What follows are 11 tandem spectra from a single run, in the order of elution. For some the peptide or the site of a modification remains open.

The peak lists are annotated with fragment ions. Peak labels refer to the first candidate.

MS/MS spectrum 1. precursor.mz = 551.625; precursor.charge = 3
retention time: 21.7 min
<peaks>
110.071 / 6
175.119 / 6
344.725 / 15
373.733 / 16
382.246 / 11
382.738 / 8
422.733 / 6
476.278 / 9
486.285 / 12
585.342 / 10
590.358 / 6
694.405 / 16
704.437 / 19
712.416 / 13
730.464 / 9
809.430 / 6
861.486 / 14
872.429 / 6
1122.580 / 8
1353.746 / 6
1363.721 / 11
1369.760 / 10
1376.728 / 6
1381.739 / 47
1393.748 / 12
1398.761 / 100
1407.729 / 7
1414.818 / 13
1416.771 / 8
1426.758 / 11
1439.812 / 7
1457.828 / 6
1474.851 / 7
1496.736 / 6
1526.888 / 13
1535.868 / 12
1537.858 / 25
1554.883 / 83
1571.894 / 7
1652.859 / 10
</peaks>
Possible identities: not identified

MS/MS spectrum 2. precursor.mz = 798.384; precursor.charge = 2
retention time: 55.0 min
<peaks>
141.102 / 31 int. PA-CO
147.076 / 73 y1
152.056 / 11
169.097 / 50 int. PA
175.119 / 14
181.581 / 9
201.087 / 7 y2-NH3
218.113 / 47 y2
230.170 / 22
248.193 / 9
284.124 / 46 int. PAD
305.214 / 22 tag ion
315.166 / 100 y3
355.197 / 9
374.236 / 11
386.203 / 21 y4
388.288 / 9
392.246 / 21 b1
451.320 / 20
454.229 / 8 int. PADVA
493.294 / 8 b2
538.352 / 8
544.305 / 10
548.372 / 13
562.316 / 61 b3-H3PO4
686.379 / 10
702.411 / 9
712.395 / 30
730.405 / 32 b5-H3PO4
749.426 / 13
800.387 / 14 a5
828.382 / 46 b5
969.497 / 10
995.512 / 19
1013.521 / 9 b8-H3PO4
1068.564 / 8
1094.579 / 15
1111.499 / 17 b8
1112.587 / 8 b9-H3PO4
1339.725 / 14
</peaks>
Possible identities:
* (tmtpro)-STS(ph)PAPADVAPAQ, probability 99%

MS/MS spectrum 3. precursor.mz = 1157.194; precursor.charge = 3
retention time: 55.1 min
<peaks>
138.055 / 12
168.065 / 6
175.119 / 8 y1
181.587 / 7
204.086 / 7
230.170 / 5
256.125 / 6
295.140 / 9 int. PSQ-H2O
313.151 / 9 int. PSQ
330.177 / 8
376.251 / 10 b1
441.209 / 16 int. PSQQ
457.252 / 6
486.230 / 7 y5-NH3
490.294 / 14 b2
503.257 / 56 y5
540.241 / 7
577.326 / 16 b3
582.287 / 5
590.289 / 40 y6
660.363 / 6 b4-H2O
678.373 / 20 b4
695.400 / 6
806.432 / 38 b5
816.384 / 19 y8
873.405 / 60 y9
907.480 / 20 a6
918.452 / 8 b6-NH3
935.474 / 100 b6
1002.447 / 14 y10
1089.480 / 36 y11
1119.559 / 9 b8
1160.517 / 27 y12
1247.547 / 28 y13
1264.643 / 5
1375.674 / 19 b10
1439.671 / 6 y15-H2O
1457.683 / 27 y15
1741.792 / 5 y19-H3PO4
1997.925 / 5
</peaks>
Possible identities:
* (tmtpro)-ANSTQEPSQQPASSGAS(ph)PLSASEGPESPGSSR, probability 80%
* (tmtpro)-ANSTQEPSQQPASS(ph)GASPLSASEGPESPGSSR, probability 10%
* (tmtpro)-ANSTQEPSQQPAS(ph)SGASPLSASEGPESPGSSR, probability 5%
The peaks do not settle the modification site.

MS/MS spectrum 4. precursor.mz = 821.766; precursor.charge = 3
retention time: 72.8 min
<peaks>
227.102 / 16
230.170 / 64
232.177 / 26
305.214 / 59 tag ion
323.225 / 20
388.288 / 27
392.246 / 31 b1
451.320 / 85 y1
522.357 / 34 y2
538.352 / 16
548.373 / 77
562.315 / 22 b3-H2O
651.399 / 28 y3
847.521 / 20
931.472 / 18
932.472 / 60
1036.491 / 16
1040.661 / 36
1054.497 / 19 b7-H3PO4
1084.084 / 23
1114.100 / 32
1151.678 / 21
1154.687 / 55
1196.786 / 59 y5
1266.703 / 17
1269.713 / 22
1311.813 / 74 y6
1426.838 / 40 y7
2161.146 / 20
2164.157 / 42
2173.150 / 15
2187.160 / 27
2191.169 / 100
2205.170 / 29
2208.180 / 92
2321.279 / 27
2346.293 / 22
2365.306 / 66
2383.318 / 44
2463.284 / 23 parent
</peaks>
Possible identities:
* (tmtpro)-STSFT(ph)EN(deam)DLK(tmtpro)EAK(tmtpro), probability 70%

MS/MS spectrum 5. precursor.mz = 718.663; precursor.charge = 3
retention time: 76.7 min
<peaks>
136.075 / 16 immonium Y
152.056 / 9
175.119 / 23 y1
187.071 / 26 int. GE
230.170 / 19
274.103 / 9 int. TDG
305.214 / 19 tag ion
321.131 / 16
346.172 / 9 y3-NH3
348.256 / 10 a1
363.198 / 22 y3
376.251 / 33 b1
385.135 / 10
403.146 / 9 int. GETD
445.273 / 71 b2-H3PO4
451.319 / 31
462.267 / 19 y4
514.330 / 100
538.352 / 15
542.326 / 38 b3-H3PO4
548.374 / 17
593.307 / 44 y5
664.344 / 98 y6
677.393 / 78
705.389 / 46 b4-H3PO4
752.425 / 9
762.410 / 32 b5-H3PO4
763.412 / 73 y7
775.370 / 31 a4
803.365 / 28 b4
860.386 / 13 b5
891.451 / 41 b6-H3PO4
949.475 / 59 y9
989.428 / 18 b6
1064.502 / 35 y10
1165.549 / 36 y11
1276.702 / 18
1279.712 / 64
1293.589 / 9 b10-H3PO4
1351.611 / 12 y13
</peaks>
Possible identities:
* (tmtpro)-AS(ph)PYGETDGEVAMVTSR, probability 99%

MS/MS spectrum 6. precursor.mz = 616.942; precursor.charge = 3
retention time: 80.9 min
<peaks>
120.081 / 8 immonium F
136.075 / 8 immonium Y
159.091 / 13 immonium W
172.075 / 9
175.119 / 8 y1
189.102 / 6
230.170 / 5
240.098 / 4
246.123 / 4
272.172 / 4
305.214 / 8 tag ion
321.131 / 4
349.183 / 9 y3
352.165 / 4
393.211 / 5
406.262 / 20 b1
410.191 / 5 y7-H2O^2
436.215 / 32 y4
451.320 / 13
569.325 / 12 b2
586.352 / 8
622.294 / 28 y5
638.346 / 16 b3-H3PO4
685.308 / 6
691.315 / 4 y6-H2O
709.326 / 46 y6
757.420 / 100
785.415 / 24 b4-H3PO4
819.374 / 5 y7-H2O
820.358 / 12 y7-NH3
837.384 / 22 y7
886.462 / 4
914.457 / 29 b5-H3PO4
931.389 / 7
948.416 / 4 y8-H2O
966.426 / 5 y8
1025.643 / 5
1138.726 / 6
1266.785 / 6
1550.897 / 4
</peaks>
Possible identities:
* (tmtpro)-TYS(ph)FEQSWSSSR, probability 99%

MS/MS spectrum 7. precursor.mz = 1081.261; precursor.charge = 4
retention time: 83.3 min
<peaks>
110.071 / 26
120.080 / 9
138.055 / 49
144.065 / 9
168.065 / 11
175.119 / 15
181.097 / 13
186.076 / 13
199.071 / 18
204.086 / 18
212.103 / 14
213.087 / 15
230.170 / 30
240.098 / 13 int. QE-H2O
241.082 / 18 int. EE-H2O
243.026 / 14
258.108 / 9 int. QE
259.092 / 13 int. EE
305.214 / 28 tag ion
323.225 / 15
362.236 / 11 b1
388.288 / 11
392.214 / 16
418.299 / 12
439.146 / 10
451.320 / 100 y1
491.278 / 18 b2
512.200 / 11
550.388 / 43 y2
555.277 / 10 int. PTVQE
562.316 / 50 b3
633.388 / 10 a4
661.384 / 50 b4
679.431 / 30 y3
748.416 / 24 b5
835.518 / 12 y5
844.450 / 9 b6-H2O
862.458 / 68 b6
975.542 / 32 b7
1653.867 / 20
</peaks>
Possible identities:
* (tmtpro)-GEAVSNIQENTQT(ph)PTVQEESEEEEVDETGVEVK(tmtpro), probability 30%
* (tmtpro)-GEAVSNIQENTQTPTVQEESEEEEVDET(ph)GVEVK(tmtpro), probability 30%
* (tmtpro)-GEAVSNIQENTQTPTVQEES(ph)EEEEVDETGVEVK(tmtpro), probability 15%
* (tmtpro)-GEAVSNIQENT(ph)QTPTVQEESEEEEVDETGVEVK(tmtpro), probability 10%
The peaks do not settle the modification site.

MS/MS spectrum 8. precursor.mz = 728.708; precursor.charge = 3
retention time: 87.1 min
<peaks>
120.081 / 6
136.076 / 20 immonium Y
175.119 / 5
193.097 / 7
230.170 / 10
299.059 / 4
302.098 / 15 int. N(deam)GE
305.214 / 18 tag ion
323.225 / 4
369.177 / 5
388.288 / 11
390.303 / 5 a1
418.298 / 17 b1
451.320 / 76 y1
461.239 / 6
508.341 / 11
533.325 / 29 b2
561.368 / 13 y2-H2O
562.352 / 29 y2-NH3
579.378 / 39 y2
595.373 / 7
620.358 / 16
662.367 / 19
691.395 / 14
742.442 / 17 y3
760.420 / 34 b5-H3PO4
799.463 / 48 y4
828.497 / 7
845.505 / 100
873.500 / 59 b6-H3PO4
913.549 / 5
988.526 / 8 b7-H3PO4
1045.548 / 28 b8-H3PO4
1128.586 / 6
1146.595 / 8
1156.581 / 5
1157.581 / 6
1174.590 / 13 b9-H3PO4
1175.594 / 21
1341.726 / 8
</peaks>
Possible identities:
* (tmtpro)-IDS(ph)ASLN(deam)GELGYQK(tmtpro), probability 90%

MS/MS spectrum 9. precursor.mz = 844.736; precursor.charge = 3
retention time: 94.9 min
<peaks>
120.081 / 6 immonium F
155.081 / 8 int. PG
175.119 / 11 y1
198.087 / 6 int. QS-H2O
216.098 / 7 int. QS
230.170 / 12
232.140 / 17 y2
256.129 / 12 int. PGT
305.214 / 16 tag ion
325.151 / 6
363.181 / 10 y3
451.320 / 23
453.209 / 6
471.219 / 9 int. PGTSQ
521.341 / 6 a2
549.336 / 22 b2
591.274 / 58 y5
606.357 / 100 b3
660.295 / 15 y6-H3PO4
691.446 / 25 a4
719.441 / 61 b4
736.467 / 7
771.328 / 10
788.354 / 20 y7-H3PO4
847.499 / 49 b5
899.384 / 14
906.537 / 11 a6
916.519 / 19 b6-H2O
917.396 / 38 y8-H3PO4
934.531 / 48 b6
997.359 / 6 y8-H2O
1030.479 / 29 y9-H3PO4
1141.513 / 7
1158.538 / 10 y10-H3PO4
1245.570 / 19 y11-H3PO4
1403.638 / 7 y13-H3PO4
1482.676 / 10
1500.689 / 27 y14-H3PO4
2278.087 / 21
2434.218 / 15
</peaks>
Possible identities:
* (tmtpro)-PFGIQSPGTSQIEQS(ph)PMMGR, probability 99%

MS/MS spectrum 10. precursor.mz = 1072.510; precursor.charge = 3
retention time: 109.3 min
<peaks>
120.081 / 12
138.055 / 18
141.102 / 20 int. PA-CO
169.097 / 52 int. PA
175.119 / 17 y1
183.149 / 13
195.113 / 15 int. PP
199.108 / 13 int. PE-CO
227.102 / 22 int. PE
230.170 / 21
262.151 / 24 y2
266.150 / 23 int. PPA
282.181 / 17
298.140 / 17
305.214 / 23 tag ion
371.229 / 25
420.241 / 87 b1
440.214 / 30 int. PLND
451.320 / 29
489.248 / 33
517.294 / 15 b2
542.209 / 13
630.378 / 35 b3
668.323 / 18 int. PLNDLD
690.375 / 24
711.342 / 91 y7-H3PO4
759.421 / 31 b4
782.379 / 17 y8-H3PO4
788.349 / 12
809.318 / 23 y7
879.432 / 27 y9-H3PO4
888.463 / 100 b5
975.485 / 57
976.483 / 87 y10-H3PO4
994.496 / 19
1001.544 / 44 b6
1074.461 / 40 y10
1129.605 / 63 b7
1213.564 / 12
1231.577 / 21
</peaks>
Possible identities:
* (tmtpro)-DPLEEIQPLNDLDESQPPAPGS(ph)PESR via the M+1 peak, probability 95%

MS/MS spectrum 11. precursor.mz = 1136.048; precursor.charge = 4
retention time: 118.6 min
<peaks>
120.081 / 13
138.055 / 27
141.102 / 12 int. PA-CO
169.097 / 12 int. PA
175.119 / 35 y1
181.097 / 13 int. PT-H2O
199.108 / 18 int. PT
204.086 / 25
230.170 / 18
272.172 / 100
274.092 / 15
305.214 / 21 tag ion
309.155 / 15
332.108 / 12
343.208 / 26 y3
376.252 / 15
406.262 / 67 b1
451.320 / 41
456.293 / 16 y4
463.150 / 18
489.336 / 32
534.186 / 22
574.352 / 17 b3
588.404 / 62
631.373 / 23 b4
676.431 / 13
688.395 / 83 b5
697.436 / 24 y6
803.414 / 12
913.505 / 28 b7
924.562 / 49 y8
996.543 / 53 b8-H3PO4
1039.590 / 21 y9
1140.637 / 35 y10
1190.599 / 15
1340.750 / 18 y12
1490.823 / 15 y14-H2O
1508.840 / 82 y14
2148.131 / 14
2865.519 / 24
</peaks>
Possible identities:
* (tmtpro)-TPAGGPQT(ph)PTS(ph)TPAPGSATRT(ph)PLTQDPASITDNLLQLPAR, probability 15%
* (tmtpro)-TPAGGPQT(ph)PTS(ph)T(ph)PAPGSATRTPLTQDPASITDNLLQLPAR, probability 15%
* (tmtpro)-TPAGGPQT(ph)PT(ph)STPAPGSATRT(ph)PLTQDPASITDNLLQLPAR, probability 10%
* (tmtpro)-TPAGGPQT(ph)PT(ph)ST(ph)PAPGSATRTPLTQDPASITDNLLQLPAR, probability 10%
The peaks do not settle the modification site.

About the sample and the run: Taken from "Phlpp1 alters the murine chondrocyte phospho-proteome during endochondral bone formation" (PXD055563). Sample from Mus musculus. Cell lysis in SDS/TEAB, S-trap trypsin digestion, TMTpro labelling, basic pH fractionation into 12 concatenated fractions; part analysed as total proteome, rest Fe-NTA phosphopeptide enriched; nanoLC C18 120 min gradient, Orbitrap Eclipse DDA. Sample details: material: chondrocytes; extract: phosphopeptide enriched (Fe-NTA); fraction: 05. Protease used: trypsin.